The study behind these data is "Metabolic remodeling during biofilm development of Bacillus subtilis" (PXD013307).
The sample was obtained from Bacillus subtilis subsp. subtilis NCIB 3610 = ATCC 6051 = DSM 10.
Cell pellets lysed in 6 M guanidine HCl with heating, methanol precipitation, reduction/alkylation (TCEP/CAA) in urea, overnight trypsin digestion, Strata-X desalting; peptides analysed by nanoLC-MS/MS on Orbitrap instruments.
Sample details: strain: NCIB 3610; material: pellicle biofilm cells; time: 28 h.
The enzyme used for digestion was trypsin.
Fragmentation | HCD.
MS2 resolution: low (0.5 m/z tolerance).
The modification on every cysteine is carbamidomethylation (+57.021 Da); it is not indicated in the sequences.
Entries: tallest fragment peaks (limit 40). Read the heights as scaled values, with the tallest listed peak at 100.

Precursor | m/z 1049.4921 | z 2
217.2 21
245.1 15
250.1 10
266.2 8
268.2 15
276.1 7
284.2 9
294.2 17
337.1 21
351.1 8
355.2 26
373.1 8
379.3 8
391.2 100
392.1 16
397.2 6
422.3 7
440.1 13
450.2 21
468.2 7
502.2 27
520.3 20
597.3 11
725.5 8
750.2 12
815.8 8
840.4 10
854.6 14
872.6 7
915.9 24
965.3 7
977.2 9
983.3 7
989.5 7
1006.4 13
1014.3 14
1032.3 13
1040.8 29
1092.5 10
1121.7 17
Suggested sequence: APVSIEQDHDQQTEEPFK, 0.99
PTMs: none
Calculated monoisotopic mass: 2096.9651 Da
Error: +2.2 ppm
Matched intensity: 73%
Bond coverage: 10 of 17
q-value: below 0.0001
Organism: Bacillus subtilis
Order not shown by the fragments: A1-P2, Q7-D8, H9-D10, Q11-E14, F17-K18
Peak identities: y3 (391.2), p-H2O++ (1040.8), y4-H2O (502.2), b4 (355.2), y15++ (915.9), b5-H2O (450.2), b4-H2O (337.1), y4 (520.3), y2 (294.2), y3 isotope (392.1), b3 (268.2), b15++ (854.6), y8 (1006.4), b6 (597.3), b3-H2O (250.1), b10 (1092.5), b8 (840.4), b7 or b13++ (725.5), y13++ (815.8), y3-H2O (373.1), y16++ (965.3), b5 (468.2), y14++ (872.6), y8-NH3 (989.5), y2-H2O (276.1)